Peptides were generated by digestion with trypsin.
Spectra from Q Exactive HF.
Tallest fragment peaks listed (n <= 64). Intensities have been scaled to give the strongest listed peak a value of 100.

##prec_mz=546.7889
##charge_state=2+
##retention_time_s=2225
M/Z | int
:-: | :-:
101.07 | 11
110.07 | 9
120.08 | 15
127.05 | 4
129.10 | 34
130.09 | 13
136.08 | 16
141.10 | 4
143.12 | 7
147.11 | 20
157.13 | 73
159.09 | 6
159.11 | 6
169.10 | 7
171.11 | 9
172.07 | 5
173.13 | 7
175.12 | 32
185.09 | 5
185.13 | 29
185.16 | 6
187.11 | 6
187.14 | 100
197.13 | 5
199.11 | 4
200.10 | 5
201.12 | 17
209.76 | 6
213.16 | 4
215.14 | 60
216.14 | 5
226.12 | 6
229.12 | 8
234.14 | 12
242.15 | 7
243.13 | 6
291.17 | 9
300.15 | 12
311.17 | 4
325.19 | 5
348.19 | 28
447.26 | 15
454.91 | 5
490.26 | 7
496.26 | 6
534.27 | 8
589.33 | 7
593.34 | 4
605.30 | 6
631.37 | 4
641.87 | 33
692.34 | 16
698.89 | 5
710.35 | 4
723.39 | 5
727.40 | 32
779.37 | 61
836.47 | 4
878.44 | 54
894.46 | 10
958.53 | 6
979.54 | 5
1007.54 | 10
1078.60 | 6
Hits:
#1 TLVSSAMIDR [99%]
Elemental formula: C45H81N13O16S | Matched intensity: 37% | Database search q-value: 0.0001 | Precursor neutral mass: 1091.563 Da
Fragment annotation: 175.12 -> y1 | 534.27 -> y4 | 605.30 -> y5 | 692.34 -> y6 | 779.37 -> y7 | 878.44 -> y8 | 496.26 -> y9++ | 215.14 -> b2 | 197.13 -> b2-H2O | 187.14 -> a2